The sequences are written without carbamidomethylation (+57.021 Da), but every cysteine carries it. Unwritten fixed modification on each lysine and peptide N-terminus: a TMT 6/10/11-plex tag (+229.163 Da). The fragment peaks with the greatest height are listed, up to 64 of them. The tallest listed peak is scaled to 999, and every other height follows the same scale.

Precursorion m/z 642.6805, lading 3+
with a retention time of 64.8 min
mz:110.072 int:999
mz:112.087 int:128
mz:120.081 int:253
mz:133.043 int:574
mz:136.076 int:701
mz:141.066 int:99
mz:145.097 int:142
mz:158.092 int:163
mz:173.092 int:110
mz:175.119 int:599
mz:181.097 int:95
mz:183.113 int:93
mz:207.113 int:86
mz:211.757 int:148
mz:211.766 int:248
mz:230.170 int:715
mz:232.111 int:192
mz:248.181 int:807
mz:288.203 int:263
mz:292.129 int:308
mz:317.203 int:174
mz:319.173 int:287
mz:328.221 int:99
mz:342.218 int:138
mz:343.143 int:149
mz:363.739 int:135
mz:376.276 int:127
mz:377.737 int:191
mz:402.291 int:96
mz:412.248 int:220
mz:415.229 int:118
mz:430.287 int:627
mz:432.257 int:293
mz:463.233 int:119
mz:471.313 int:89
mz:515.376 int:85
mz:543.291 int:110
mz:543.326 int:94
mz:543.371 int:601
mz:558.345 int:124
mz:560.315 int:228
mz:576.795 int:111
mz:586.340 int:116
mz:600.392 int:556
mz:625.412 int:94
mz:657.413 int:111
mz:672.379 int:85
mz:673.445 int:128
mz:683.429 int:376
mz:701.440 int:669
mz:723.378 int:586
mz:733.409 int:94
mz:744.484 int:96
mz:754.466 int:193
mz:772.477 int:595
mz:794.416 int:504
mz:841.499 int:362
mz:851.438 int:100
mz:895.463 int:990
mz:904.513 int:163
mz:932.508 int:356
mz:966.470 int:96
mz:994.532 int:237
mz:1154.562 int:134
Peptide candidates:
- SLIGTACVTAYQIGSR, probability 0.99
PTMs: only the fixed ones; Chemical formula: C80[13C]4H141N22[15N]O26S; Theoretical neutral mass: 1925.0243 Da; Precursor mass error: -2.4 ppm; Bonds covered: 14 of 15; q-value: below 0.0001; From protein: Diaminopimelate decarboxylase (lysA, Q31RM5); Position in protein: 320-335; Species: Synechococcus elongatus; Precursor neutral mass: 1925.020 Da
Identified fragments:
112.087,imm(R-NH3)
133.043,imm(C(cam))
136.076,imm(Y)
145.097,int. TA-CO
158.092,y1-NH3
173.092,int. TA
175.119,y1
230.170,intact tag
292.129,int. YQ
317.203,b1
319.173,y3
402.291,a2
415.229,y4-NH3
430.287,b2
432.257,y4
515.376,a3
543.291,y5-NH3
543.371,b3
560.315,y5
600.392,b4
673.445,a5
683.429,b5-H2O
701.440,b5
723.378,y6
744.484,a6
754.466,b6-H2O
772.477,b6
794.416,y7
895.463,y8
904.513,a7
932.508,b7
994.532,y9
1154.562,y10

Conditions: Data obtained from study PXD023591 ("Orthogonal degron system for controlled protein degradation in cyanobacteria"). In terms of species, the sample is from Synechococcus elongatus PCC 7942 = FACHB-805. Sample conditions: strain: PCC 7942; method: TMT labelling, nanoLC-MS/MS Q Exactive HF-X, HCD DDA; mixed conditions: uninduced, 2 h induced, 4 h induced degron system (3 replicates each). Proteolytic enzyme: trypsin.